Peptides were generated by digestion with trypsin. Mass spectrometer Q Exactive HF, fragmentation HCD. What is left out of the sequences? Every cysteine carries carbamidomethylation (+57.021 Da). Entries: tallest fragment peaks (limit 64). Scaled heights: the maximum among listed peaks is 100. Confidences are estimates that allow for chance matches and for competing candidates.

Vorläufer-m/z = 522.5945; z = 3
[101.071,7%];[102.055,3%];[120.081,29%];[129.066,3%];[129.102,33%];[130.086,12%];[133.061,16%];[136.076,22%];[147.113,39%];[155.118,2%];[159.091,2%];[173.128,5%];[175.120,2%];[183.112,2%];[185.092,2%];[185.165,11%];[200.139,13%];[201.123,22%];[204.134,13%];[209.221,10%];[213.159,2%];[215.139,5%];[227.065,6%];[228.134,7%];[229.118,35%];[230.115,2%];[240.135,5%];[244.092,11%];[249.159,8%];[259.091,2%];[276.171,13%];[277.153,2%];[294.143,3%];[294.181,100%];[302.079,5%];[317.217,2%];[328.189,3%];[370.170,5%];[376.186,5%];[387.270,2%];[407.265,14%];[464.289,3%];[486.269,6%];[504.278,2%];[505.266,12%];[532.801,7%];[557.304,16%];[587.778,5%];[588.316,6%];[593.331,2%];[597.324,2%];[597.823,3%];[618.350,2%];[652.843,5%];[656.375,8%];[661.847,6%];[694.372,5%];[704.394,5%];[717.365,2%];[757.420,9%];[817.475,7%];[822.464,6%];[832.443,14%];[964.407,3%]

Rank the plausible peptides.
1. DQEELEKTEFIGK: 0.99

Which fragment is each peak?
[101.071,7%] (Imm-Q);[102.055,3%] (Imm-E);[120.081,29%] (Imm-F);[129.066,3%] (?);[129.102,33%] (y1-18);[130.086,12%] (y1-17);[133.061,16%] (?);[136.076,22%] (?);[147.113,39%] (y1);[155.118,2%] (?);[159.091,2%] (?);[173.128,5%] (?);[175.120,2%] (?);[183.112,2%] (?);[185.092,2%] (?);[185.165,11%] (?);[200.139,13%] (?);[201.123,22%] (?);[204.134,13%] (y2);[209.221,10%] (?);[213.159,2%] (?);[215.139,5%] (?);[227.065,6%] (b2-17);[228.134,7%] (?);[229.118,35%] (?);[230.115,2%] (?);[240.135,5%] (?);[244.092,11%] (b2);[249.159,8%] (?);[259.091,2%] (?);[276.171,13%] (?);[277.153,2%] (?);[294.143,3%] (?);[294.181,100%] (?);[302.079,5%] (?);[317.217,2%] (y3);[328.189,3%] (?);[370.170,5%] (?);[376.186,5%] (?);[387.270,2%] (?);[407.265,14%] (?);[464.289,3%] (y4);[486.269,6%] (?);[504.278,2%] (?);[505.266,12%] (?);[532.801,7%] (y9^2);[557.304,16%] (?);[587.778,5%] (?);[588.316,6%] (y10-18^2);[593.331,2%] (y5);[597.324,2%] (y10^2);[597.823,3%] (y10^2 isotope);[618.350,2%] (?);[652.843,5%] (y11-18^2);[656.375,8%] (?);[661.847,6%] (y11^2);[694.372,5%] (y6);[704.394,5%] (?);[717.365,2%] (y12-17^2);[757.420,9%] (?);[817.475,7%] (?);[822.464,6%] (y7);[832.443,14%] (?);[964.407,3%] (?)

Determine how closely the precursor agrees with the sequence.
m/z calculated: 522.5946. Resulting error: -0.3 ppm.

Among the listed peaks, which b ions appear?
b2.

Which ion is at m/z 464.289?
mz=464.289; ion=y4; description=the last 4 residues (FIGK), charge 1+